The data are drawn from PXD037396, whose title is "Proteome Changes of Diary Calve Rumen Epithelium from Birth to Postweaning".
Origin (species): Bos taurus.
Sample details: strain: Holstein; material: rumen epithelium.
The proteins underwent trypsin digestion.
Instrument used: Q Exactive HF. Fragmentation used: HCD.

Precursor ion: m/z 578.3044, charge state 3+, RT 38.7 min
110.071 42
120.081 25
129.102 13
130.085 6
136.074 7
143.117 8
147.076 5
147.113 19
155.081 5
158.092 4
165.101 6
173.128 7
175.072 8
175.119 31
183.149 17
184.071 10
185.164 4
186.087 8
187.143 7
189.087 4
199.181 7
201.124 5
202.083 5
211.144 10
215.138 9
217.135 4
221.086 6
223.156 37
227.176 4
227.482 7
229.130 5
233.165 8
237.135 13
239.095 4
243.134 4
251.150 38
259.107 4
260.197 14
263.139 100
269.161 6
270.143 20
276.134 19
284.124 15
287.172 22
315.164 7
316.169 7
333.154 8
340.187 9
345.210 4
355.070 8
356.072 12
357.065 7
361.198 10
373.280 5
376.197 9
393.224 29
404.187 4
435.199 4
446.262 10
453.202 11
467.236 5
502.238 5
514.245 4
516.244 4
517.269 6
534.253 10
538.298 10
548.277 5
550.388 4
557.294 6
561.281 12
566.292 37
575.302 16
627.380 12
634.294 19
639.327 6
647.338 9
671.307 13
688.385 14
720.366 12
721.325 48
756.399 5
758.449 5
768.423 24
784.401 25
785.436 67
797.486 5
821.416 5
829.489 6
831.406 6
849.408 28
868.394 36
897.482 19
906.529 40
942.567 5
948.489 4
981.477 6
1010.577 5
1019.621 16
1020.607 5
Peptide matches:
1. VHSELPGEVPLELGEK (0.90)
Formula: C77H125N19O26 | Theoretical neutral mass: 1731.9043 Da | Precursor error: -7.5 ppm | Matched intensity: 31% | Cleavages seen: 10 of 15 | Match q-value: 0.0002 | From protein: Involucrin (IVL, A0ABI0P6Q9) | Species: Bos taurus | Precursor neutral mass: 1731.891 Da | Order not fixed by the main ion series: V1-H2, S3-E4, P6-G7, L13-E15
Identified fragments:
- 110.071: immonium H
- 129.102: y1-H2O
- 130.085: y1-NH3
- 147.113: y1
- 237.135: b2
- 284.124: internal-PGE
- 315.164: y3-H2O
- 340.187: internal-ELP
- 393.224: y7 2+
- 435.199: b4-H2O
- 446.262: y4
- 453.202: b4
- 538.298: a5
- 548.277: b5-H2O
- 557.294: y5-H2O
- 566.292: b5
- 575.302: y5
- 688.385: y6
- 720.366: b7
- 768.423: y7-NH3
- 785.436: y7
- 821.416: a8
- 831.406: b8-H2O
- 849.408: b8
- 948.489: b9
Probable second peptide in the scan: SSLFSGSEWR, 2+, precursor 578.28. Ions: b2 175.072, y1 175.119, y2 361.198, y5 634.294, y6 721.325, y7 868.394, y8 981.477